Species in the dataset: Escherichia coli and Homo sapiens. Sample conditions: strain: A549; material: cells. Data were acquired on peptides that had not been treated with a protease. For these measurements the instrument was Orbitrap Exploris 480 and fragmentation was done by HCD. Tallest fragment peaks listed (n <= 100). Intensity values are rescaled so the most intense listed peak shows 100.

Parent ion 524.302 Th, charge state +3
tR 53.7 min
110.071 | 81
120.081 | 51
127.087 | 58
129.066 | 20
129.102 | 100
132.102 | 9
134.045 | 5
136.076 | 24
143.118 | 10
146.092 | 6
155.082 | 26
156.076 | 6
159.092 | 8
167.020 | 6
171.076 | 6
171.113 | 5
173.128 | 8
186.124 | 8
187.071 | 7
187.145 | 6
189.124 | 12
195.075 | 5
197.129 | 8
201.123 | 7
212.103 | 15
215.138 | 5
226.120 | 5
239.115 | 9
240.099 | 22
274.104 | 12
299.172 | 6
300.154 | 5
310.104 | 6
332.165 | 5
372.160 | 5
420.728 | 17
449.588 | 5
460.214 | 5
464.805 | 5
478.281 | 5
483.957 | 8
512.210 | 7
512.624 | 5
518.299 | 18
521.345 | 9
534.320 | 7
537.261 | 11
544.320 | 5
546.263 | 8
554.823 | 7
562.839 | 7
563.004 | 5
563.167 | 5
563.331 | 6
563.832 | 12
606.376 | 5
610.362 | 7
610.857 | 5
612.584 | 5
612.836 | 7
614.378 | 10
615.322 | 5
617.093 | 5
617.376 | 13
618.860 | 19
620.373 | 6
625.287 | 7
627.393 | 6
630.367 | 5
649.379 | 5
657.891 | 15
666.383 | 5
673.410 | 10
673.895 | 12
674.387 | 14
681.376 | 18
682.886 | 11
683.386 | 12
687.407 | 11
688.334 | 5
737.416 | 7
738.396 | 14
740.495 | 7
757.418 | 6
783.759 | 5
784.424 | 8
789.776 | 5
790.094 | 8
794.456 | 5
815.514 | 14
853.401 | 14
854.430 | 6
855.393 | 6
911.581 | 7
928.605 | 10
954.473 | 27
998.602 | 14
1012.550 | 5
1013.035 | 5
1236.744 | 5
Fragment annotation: 189.124 is y2 | 815.514 is y7 | 928.605 is y8 | 464.805 is y8^2 | 521.345 is y9^2 | 614.378 is y11^2 | 657.891 is y12^2 | 171.113 is y2-18 | 299.172 is y3-18 | 300.154 is y3-17 | 911.581 is y8-17 | 649.379 is y12-17^2 | 239.115 is b2-18 | 240.099 is b2-17 | 512.210 is b5-18 | 625.287 is b6-18 | 618.860 is b11-18^2 | 682.886 is b12-18^2 | 683.386 is b12-17^2 | 518.299 is precursor-18^3
Putative peptide: QQSGELLTRLKQIG
Estimated confidence: good, 90%
Elemental formula: C67H119N21O22
Theoretical neutral mass: 1569.8839 Da
Matched intensity: 18%
Cleavages seen: 6 of 13
Protein: Glutaredoxin-1 (GLRX, P35754)
Residues: 90-103
Species: Homo sapiens
Precursor neutral mass: 1569.884 Da
Stretches of unproven order: G4-E5, T8-Q12, I13-G14